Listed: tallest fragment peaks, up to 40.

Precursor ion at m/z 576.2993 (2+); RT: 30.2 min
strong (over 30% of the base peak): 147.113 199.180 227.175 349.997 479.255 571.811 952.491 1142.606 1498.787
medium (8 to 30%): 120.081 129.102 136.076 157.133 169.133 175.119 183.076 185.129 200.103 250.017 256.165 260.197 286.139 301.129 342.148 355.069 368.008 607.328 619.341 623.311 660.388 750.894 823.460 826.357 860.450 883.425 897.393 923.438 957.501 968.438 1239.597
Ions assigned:
175.119 → y1
660.388 → y6
823.460 → y7
952.491 → y8
200.103 → b2
183.076 → b2-NH3
136.076 → Y immonium
Proposed peptide: AQEYMAAVIR (confidence 0.90)
Modifications: none; Theoretical neutral mass: 1150.5805 Da; Error: +3.1 ppm; Share of listed intensity explained: 16%; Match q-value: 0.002; Precursor neutral mass: 1150.584 Da; Order taken from the database: A1-Q2, M5-I9

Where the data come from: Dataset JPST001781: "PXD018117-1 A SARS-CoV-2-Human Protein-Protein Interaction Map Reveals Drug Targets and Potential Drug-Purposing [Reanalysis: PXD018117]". Protease used: trypsin. Measured on Q Exactive Plus.